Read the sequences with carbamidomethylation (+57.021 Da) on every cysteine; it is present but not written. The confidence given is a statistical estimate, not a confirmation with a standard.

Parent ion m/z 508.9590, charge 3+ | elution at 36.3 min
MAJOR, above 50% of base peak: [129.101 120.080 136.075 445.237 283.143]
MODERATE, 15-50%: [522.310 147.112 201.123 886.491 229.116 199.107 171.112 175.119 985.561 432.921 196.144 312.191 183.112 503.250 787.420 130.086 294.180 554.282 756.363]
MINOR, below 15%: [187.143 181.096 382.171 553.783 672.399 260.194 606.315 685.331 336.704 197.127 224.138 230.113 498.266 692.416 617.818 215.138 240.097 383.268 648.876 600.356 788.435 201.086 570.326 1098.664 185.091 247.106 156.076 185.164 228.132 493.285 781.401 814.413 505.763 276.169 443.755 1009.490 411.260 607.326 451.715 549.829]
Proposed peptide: IDPTLVVDVKPSNK (99%)
Mods: none; Formula: C68H117N17O22; Monoisotopic mass: 1523.8559 Da; Precursor error: -0.5 ppm; Cleavages seen: 9 of 13; Protein match: DZF domain-containing protein (zfr-1, E9RKC7); Taxon: Caenorhabditis elegans; Neutral mass: 1523.855 Da; Residues the ladder does not order: I1-D2, V9-K10, P11-N13
Fragment ions: 129.101 y1-18, 445.237 y4, 147.112 y1, 201.123 a2, 886.491 y8, 229.116 b2, 985.561 y9, 432.921 y12^3, 312.191 int PTL, 787.420 y7, 130.086 y1-17, 294.180 int PTL-18, 672.399 y6, 336.704 y6^2, 648.876 y12^2, 600.356 y11^2, 1098.664 y10, 493.285 y9^2, 443.755 y8^2, 411.260 int PTLV, 549.829 y10^2

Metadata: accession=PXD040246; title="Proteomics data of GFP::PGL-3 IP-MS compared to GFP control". The origin of the sample is Caenorhabditis elegans. Recorded for this sample: material: embryos; treatment: heat stress (26 °C); extract: GFP-Trap immunoprecipitation. The enzyme used for digestion was trypsin. Spectra were recorded on Orbitrap Exploris 480 using HCD fragmentation.